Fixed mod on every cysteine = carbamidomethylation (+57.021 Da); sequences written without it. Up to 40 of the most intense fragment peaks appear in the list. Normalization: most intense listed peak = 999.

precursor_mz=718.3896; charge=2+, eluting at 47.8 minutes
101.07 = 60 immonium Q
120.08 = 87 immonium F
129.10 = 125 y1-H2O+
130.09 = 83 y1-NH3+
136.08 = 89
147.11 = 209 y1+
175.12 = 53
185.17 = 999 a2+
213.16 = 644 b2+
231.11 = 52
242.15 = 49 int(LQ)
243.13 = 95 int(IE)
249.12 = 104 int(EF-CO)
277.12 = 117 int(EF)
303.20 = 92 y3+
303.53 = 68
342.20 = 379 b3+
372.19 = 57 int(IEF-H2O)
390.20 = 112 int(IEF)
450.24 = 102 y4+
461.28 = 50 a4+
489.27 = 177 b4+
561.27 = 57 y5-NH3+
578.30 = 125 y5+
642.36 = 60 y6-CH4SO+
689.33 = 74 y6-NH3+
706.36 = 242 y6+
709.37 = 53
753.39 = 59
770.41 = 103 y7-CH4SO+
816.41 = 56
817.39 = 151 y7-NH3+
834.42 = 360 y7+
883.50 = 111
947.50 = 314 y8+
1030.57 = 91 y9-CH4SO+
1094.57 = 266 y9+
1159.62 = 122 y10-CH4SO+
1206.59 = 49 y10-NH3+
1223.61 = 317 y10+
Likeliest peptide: VIEFLQQQM(+15.99)GVK [99%]
Elemental formula: C64H106N16O19S
Error: +7.4 ppm
Bonds covered: 9 of 11
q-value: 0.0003
Precursor neutral mass: 1434.765 Da

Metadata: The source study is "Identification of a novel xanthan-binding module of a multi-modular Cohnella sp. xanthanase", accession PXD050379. Sampled organism(s): Cohnella sp. Sample details: strain: 56 VKM B-36720; genome: JAZDQE000000000; material: culture supernatant (secretome); extract: in-gel tryptic digest. The sample was digested using trypsin. Peptides were fragmented with HCD and the spectra were recorded on Q Exactive HF.